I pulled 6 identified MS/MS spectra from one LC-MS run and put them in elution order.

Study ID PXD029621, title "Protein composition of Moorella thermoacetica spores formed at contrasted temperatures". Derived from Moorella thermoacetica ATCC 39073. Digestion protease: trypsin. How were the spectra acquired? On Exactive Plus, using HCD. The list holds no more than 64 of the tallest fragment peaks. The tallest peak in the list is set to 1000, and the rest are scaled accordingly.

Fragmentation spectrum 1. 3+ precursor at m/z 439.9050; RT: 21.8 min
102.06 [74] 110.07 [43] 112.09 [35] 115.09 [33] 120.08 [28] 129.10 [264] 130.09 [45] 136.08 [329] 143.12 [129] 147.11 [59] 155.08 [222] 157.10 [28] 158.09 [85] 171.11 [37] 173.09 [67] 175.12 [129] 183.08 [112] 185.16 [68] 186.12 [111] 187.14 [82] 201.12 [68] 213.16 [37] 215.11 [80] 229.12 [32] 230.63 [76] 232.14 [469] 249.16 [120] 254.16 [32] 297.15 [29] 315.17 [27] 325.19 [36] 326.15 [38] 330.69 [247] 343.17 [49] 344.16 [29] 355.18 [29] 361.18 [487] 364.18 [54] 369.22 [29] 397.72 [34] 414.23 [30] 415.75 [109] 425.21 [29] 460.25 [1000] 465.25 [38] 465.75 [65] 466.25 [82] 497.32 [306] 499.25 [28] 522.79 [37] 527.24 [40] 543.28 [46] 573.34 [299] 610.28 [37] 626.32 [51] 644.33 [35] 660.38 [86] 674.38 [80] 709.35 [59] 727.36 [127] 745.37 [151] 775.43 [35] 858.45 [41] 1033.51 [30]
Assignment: VGKEETTIVEGR
Probability correct: 99%
Formula: C55H96N16O21
Theoretical neutral mass: 1316.6936 Da
Error: -0.3 ppm
Cleavages seen: 10 of 11
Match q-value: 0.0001
Ion assignments:
102.06 [74](immonium E) 110.07 [43](?) 112.09 [35](immonium R-17) 115.09 [33](?) 120.08 [28](?) 129.10 [264](a2) 130.09 [45](?) 136.08 [329](?) 143.12 [129](?) 147.11 [59](?) 155.08 [222](?) 157.10 [28](b2) 158.09 [85](y1-17) 171.11 [37](?) 173.09 [67](?) 175.12 [129](y1) 183.08 [112](?) 185.16 [68](internal IV-28) 186.12 [111](internal GK) 187.14 [82](?) 201.12 [68](internal VE-28) 213.16 [37](internal IV) 215.11 [80](y2-17) 229.12 [32](internal VE) 230.63 [76](y4^2) 232.14 [469](y2) 249.16 [120](?) 254.16 [32](?) 297.15 [29](internal GKE-18) 315.17 [27](internal GKE) 325.19 [36](?) 326.15 [38](?) 330.69 [247](?) 343.17 [49](y3-18) 344.16 [29](y3-17) 355.18 [29](?) 361.18 [487](y3) 364.18 [54](b7-18^2) 369.22 [29](?) 397.72 [34](?) 414.23 [30](b4) 415.75 [109](?) 425.21 [29](?) 460.25 [1000](y4) 465.25 [38](?) 465.75 [65](?) 466.25 [82](?) 497.32 [306](?) 499.25 [28](?) 522.79 [37](?) 527.24 [40](?) 543.28 [46](b5) 573.34 [299](y5) 610.28 [37](?) 626.32 [51](b6-18) 644.33 [35](b6) 660.38 [86](?) 674.38 [80](y6) 709.35 [59](?) 727.36 [127](b7-18) 745.37 [151](b7) 775.43 [35](y7) 858.45 [41](b8) 1033.51 [30](y9)

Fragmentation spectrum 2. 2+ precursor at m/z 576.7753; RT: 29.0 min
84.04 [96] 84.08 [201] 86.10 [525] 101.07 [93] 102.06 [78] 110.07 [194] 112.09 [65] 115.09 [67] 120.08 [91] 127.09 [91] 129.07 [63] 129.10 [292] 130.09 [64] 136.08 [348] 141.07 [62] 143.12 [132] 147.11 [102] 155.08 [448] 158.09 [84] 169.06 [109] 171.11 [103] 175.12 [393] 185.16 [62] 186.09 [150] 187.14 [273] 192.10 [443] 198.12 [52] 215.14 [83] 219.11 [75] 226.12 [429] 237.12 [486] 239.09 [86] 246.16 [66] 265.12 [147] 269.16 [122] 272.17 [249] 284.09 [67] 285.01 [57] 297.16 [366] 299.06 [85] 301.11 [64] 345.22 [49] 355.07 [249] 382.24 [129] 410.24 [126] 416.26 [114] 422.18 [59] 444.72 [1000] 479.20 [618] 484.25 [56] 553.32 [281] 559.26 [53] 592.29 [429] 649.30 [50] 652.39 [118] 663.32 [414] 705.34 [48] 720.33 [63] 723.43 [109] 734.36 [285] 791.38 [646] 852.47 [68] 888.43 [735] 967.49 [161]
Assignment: YTPGAALGSC[+57.0215]R
Probability correct: 99%
Formula: C48H77N15O16S
Theoretical neutral mass: 1151.5393 Da
Error: -2.9 ppm
Cleavages seen: 8 of 10
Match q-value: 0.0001
Ion assignments:
84.04 [96](?) 84.08 [201](?) 86.10 [525](immonium L/I) 101.07 [93](internal GA-28) 102.06 [78](?) 110.07 [194](?) 112.09 [65](immonium R-17) 115.09 [67](?) 120.08 [91](?) 127.09 [91](internal PG-28) 129.07 [63](internal GA) 129.10 [292](?) 130.09 [64](?) 136.08 [348](immonium Y) 141.07 [62](?) 143.12 [132](internal LG-28) 147.11 [102](?) 155.08 [448](internal PG) 158.09 [84](y1-17) 169.06 [109](?) 171.11 [103](internal LG) 175.12 [393](y1) 185.16 [62](?) 186.09 [150](?) 187.14 [273](?) 192.10 [443](?) 198.12 [52](?) 215.14 [83](?) 219.11 [75](?) 226.12 [429](internal PGA) 237.12 [486](a2) 239.09 [86](?) 246.16 [66](?) 265.12 [147](b2) 269.16 [122](?) 272.17 [249](?) 284.09 [67](?) 285.01 [57](?) 297.16 [366](internal PGAA) 299.06 [85](?) 301.11 [64](?) 345.22 [49](?) 355.07 [249](?) 382.24 [129](?) 410.24 [126](internal PGAAL) 416.26 [114](?) 422.18 [59](y3) 444.72 [1000](y9^2) 479.20 [618](y4) 484.25 [56](?) 553.32 [281](?) 559.26 [53](?) 592.29 [429](y5) 649.30 [50](?) 652.39 [118](?) 663.32 [414](y6) 705.34 [48](?) 720.33 [63](?) 723.43 [109](?) 734.36 [285](y7) 791.38 [646](y8) 852.47 [68](?) 888.43 [735](y9) 967.49 [161](?)

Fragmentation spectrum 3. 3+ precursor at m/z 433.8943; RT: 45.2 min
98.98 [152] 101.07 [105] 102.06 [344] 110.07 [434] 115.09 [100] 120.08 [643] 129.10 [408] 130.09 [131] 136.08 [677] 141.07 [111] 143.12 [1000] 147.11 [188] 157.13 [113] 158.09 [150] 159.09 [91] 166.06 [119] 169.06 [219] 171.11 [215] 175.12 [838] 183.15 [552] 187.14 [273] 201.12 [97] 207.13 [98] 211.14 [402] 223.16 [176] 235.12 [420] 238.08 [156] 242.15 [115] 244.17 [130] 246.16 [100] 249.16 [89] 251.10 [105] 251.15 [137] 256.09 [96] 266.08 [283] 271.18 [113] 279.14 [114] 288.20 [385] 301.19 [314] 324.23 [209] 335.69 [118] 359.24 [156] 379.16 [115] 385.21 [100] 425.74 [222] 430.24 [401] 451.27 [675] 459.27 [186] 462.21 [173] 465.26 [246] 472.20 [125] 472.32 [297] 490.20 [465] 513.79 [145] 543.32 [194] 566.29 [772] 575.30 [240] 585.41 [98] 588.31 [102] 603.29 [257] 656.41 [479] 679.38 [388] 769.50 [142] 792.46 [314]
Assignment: EGSPHIIDYIR
Probability correct: 99%
Formula: C58H90N16O18
Theoretical neutral mass: 1298.6619 Da
Error: -0.6 ppm
Cleavages seen: 8 of 10
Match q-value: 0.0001
Ion assignments:
98.98 [152](?) 101.07 [105](?) 102.06 [344](a1) 110.07 [434](immonium H) 115.09 [100](?) 120.08 [643](?) 129.10 [408](?) 130.09 [131](?) 136.08 [677](immonium Y) 141.07 [111](?) 143.12 [1000](?) 147.11 [188](?) 157.13 [113](?) 158.09 [150](y1-17) 159.09 [91](?) 166.06 [119](?) 169.06 [219](b2-18) 171.11 [215](?) 175.12 [838](y1) 183.15 [552](?) 187.14 [273](?) 201.12 [97](?) 207.13 [98](?) 211.14 [402](?) 223.16 [176](?) 235.12 [420](?) 238.08 [156](?) 242.15 [115](?) 244.17 [130](?) 246.16 [100](?) 249.16 [89](?) 251.10 [105](?) 251.15 [137](?) 256.09 [96](b3-18) 266.08 [283](?) 271.18 [113](y2-17) 279.14 [114](?) 288.20 [385](y2) 301.19 [314](?) 324.23 [209](?) 335.69 [118](?) 359.24 [156](?) 379.16 [115](?) 385.21 [100](?) 425.74 [222](?) 430.24 [401](?) 451.27 [675](y3) 459.27 [186](?) 462.21 [173](?) 465.26 [246](y7^2) 472.20 [125](?) 472.32 [297](?) 490.20 [465](b5-18) 513.79 [145](y8^2) 543.32 [194](?) 566.29 [772](y4) 575.30 [240](?) 585.41 [98](?) 588.31 [102](?) 603.29 [257](b6-18) 656.41 [479](?) 679.38 [388](y5) 769.50 [142](?) 792.46 [314](y6)

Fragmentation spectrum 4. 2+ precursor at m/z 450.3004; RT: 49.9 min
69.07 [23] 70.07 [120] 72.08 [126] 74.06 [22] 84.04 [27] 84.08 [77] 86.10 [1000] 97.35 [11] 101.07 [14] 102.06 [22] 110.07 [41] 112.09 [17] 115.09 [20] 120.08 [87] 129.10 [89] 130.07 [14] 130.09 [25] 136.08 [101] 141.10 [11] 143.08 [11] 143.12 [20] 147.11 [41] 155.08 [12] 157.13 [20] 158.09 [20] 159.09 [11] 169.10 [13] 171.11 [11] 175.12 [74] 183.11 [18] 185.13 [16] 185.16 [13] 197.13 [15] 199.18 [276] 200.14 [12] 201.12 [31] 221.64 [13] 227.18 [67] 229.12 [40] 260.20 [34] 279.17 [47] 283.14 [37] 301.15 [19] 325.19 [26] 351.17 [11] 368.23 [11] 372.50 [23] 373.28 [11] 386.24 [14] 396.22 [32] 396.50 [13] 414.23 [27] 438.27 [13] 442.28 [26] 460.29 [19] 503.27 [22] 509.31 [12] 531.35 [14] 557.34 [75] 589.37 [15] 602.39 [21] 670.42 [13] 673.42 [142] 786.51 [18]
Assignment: IIAAASLLK
Probability correct: 99%
Formula: C42H78N10O11
Theoretical neutral mass: 898.5852 Da
Error: +1.2 ppm
Cleavages seen: 7 of 8
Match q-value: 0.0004
Ion assignments:
69.07 [23](?) 70.07 [120](?) 72.08 [126](?) 74.06 [22](?) 84.04 [27](?) 84.08 [77](immonium K-17) 86.10 [1000](immonium L/I) 97.35 [11](?) 101.07 [14](?) 102.06 [22](?) 110.07 [41](?) 112.09 [17](?) 115.09 [20](internal AA-28) 120.08 [87](?) 129.10 [89](y1-18) 130.07 [14](?) 130.09 [25](y1-17) 136.08 [101](?) 141.10 [11](?) 143.08 [11](internal AA) 143.12 [20](?) 147.11 [41](y1) 155.08 [12](?) 157.13 [20](internal IA-28) 158.09 [20](?) 159.09 [11](?) 169.10 [13](?) 171.11 [11](?) 175.12 [74](?) 183.11 [18](internal SL-18) 185.13 [16](internal IA) 185.16 [13](?) 197.13 [15](?) 199.18 [276](a2) 200.14 [12](?) 201.12 [31](internal SL) 221.64 [13](?) 227.18 [67](b2) 229.12 [40](?) 260.20 [34](y2) 279.17 [47](?) 283.14 [37](?) 301.15 [19](internal AAAS) 325.19 [26](?) 351.17 [11](?) 368.23 [11](?) 372.50 [23](?) 373.28 [11](y3) 386.24 [14](?) 396.22 [32](?) 396.50 [13](?) 414.23 [27](?) 438.27 [13](?) 442.28 [26](?) 460.29 [19](?) 503.27 [22](?) 509.31 [12](b6-18) 531.35 [14](y5) 557.34 [75](?) 589.37 [15](?) 602.39 [21](y6) 670.42 [13](?) 673.42 [142](y7) 786.51 [18](y8)

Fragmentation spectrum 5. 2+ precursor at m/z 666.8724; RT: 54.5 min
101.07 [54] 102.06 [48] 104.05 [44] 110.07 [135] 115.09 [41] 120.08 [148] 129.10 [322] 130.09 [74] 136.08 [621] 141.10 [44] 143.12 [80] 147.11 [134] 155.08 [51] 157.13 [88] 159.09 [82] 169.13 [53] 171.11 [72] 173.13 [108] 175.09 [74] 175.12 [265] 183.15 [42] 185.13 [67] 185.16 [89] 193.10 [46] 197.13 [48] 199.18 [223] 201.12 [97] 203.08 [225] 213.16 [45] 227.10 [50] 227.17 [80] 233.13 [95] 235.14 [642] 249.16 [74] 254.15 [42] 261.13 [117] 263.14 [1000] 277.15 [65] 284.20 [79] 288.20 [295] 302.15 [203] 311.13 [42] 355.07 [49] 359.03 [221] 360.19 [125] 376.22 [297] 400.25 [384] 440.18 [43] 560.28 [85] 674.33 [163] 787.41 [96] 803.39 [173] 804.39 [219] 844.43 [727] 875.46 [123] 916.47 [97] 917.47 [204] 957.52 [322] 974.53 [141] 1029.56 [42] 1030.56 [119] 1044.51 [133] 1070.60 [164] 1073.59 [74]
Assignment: VYLIGINC[+57.0215]PGVK
Probability correct: 99%
Formula: C61H101N15O16S
Theoretical neutral mass: 1331.7271 Da
Error: +2.3 ppm
Cleavages seen: 8 of 11
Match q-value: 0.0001
Ion assignments:
101.07 [54](?) 102.06 [48](?) 104.05 [44](?) 110.07 [135](?) 115.09 [41](?) 120.08 [148](?) 129.10 [322](y1-18) 130.09 [74](y1-17) 136.08 [621](immonium Y) 141.10 [44](?) 143.12 [80](internal IG-28) 147.11 [134](y1) 155.08 [51](internal PG) 157.13 [88](?) 159.09 [82](?) 169.13 [53](?) 171.11 [72](internal IG) 173.13 [108](?) 175.09 [74](?) 175.12 [265](?) 183.15 [42](?) 185.13 [67](?) 185.16 [89](?) 193.10 [46](?) 197.13 [48](?) 199.18 [223](internal LI-28) 201.12 [97](?) 203.08 [225](?) 213.16 [45](?) 227.10 [50](?) 227.17 [80](internal LI) 233.13 [95](?) 235.14 [642](a2) 249.16 [74](internal YL-28) 254.15 [42](internal PGV) 261.13 [117](?) 263.14 [1000](b2) 277.15 [65](internal YL) 284.20 [79](internal LIG) 288.20 [295](?) 302.15 [203](?) 311.13 [42](?) 355.07 [49](?) 359.03 [221](?) 360.19 [125](?) 376.22 [297](b3) 400.25 [384](y4) 440.18 [43](?) 560.28 [85](y5) 674.33 [163](y6) 787.41 [96](y7) 803.39 [173](?) 804.39 [219](?) 844.43 [727](y8) 875.46 [123](?) 916.47 [97](?) 917.47 [204](?) 957.52 [322](y9) 974.53 [141](?) 1029.56 [42](?) 1030.56 [119](?) 1044.51 [133](?) 1070.60 [164](y10) 1073.59 [74](?)
Probably co-isolated: M[+15.9949]LVVGELINSSR, 2+, precursor 667.36. Ions: y1 = 175.12 | b2 = 261.13 | b3 = 360.19 | y8 = 875.46 | y9 = 974.53 | y10 = 1073.59

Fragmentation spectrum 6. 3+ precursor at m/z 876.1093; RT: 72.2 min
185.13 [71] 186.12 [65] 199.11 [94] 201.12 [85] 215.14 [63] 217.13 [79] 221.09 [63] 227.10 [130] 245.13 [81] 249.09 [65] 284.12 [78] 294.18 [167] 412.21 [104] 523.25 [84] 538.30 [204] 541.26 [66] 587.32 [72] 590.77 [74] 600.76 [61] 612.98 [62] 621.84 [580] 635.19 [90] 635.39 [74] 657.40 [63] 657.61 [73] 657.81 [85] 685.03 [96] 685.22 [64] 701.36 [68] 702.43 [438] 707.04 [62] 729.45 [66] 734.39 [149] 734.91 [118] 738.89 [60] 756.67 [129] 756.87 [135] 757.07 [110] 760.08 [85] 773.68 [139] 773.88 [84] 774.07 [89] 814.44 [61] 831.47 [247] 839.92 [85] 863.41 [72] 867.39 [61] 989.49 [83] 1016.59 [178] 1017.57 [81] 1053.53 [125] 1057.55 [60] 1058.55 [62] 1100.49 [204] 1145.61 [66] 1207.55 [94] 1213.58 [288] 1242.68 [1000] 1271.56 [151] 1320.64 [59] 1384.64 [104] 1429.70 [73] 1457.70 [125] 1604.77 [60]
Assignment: M[+15.9949]TDFDKIFEGAIPEGKEPVALFR
Probability correct: 90%
Formula: C120H184N28O36S
Theoretical neutral mass: 2625.3149 Da
Error: -3.4 ppm
Cleavages seen: 9 of 22
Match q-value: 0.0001
Ion assignments:
185.13 [71](?) 186.12 [65](?) 199.11 [94](?) 201.12 [85](?) 215.14 [63](?) 217.13 [79](?) 221.09 [63](a2) 227.10 [130](?) 245.13 [81](?) 249.09 [65](b2) 284.12 [78](internal PEG) 294.18 [167](?) 412.21 [104](internal PEGK) 523.25 [84](?) 538.30 [204](?) 541.26 [66](internal PEGKE) 587.32 [72](?) 590.77 [74](?) 600.76 [61](b10^2) 612.98 [62](?) 621.84 [580](y11^2) 635.19 [90](?) 635.39 [74](?) 657.40 [63](?) 657.61 [73](?) 657.81 [85](?) 685.03 [96](?) 685.22 [64](?) 701.36 [68](?) 702.43 [438](y6) 707.04 [62](?) 729.45 [66](?) 734.39 [149](?) 734.91 [118](?) 738.89 [60](?) 756.67 [129](?) 756.87 [135](?) 757.07 [110](?) 760.08 [85](?) 773.68 [139](?) 773.88 [84](?) 774.07 [89](?) 814.44 [61](y7-17) 831.47 [247](y7) 839.92 [85](?) 863.41 [72](?) 867.39 [61](b7) 989.49 [83](?) 1016.59 [178](y9) 1017.57 [81](?) 1053.53 [125](?) 1057.55 [60](?) 1058.55 [62](?) 1100.49 [204](?) 1145.61 [66](y10) 1207.55 [94](?) 1213.58 [288](?) 1242.68 [1000](y11) 1271.56 [151](b11) 1320.64 [59](b12-64) 1384.64 [104](b12) 1429.70 [73](?) 1457.70 [125](?) 1604.77 [60](?)